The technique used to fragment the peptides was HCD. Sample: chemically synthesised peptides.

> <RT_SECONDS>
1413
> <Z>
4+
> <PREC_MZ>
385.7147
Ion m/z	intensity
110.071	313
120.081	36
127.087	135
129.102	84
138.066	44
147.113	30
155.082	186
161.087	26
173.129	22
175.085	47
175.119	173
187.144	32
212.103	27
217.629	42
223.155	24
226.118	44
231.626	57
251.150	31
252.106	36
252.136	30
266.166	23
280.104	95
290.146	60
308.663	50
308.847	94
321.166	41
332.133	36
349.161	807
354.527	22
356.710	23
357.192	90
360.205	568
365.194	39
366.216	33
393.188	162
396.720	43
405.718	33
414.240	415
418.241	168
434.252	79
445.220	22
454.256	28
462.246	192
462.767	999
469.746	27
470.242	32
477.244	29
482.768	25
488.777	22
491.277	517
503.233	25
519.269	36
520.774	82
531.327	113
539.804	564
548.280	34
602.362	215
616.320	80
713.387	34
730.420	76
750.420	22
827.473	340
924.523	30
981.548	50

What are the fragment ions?
y1 +R at 175.119; y2 +D at 290.146; y3 +K at 418.241; y4 +L at 531.327; y4²⁺ at 266.166; y5 +A at 602.362; y6 +Q at 730.420; y7 +P at 827.473; y7²⁺ at 414.240; y8 +P at 924.523; y8²⁺ at 462.767; y8³⁺ at 308.847; y9 +G at 981.548; y9²⁺ at 491.277; y10²⁺ +P at 539.804; y10³⁺ at 360.205; b2 +PN at 212.103; b3 +H at 349.161; b3²⁺ at 175.085; b4 +L at 462.246; b4²⁺ at 231.626; b6 +PG at 616.320; b6²⁺ at 308.663; b7²⁺ +P at 357.192; b8²⁺ +P at 405.718; b9²⁺ +Q at 469.746; y6-H2O²⁺ at 356.710; y8-NH3²⁺ at 454.256; y9-NH3²⁺ at 482.768; b3-NH3 at 332.133; b4-NH3 at 445.220; a3 at 321.166; a4 at 434.252; internal-PG-CO at 127.087; internal-PG at 155.082; internal-HL-CO at 223.155; internal-PQ at 226.118; internal-HL at 251.150; internal-PGP at 252.136; internal-NHL at 365.194; internal-PGPPQ at 477.244; internal-PGPPQA at 548.280; imm(H) at 110.071

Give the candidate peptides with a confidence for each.
PNHLPGPPQALKDR
Est. probability: 99%

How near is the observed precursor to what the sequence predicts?
Error in ppm: -1.3 (calculated m/z 385.7152).